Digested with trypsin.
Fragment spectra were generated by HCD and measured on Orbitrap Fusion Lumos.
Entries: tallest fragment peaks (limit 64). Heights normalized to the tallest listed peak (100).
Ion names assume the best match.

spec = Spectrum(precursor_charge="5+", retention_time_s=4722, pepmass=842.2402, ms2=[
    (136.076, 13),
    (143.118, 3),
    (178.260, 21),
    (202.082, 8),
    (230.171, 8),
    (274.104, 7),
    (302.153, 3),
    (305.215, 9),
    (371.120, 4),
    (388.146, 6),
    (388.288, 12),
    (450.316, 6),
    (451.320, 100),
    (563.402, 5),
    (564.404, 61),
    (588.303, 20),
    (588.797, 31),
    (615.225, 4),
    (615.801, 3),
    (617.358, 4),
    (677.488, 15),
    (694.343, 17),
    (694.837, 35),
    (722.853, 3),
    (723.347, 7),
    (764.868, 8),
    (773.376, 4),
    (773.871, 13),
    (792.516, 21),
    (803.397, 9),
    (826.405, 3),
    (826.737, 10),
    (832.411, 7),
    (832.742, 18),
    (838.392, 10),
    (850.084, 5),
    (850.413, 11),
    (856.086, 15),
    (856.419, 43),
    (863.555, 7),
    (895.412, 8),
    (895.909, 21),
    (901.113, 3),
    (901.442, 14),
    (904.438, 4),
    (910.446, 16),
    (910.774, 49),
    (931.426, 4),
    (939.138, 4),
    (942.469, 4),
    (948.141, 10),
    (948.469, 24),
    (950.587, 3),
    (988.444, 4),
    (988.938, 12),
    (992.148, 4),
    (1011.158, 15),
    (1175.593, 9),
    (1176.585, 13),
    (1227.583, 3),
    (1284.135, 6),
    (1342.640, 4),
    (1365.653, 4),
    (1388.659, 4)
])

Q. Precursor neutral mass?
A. Subtract 1.00728 from the m/z and multiply the result by 5: 4206.165 Da.

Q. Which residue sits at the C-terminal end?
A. Lysine (K).

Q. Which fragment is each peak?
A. [(136.08, "Imm-Y"), (202.08, "int. NS"), (274.10, "int. DGT"), (302.15, "int. LMG"), (305.22, "whole tag"), (388.15, "int. NSAD"), (451.32, "y1"), (564.40, "y2"), (588.30, "b7 2+"), (615.23, "int. PDGTED"), (677.49, "y3"), (694.34, "b9 2+"), (722.85, "b10 2+"), (764.87, "b11-NH3 2+"), (773.38, "b11 2+"), (792.52, "y4"), (803.40, "b16 3+"), (832.41, "b17 3+"), (832.74, "b17 3+ isotope"), (856.09, "b18 3+"), (856.42, "b18 3+ isotope"), (863.56, "y5"), (895.41, "b13 2+"), (910.45, "b19 3+"), (910.77, "b19 3+ isotope"), (948.14, "b20 3+"), (948.47, "b20 3+ isotope"), (950.59, "y6"), (988.44, "b15 2+"), (1175.59, "b7")]

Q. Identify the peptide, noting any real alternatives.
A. [TMTpro]-QREEQAEPDGTEDADK[TMTpro]SAYLMGLNSADLLK[TMTpro] (0.99)

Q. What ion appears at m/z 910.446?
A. Identity of m/z 910.446: b19 3+ - the first 19 residues (QREEQAEPDGTEDADKSAY), charge 3+.

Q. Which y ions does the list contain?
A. y1, y2, y3, y4, y5 and y6.

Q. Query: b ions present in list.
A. b7, b9, b10, b11, b13, b15, b16, b17, b18, b19 and b20.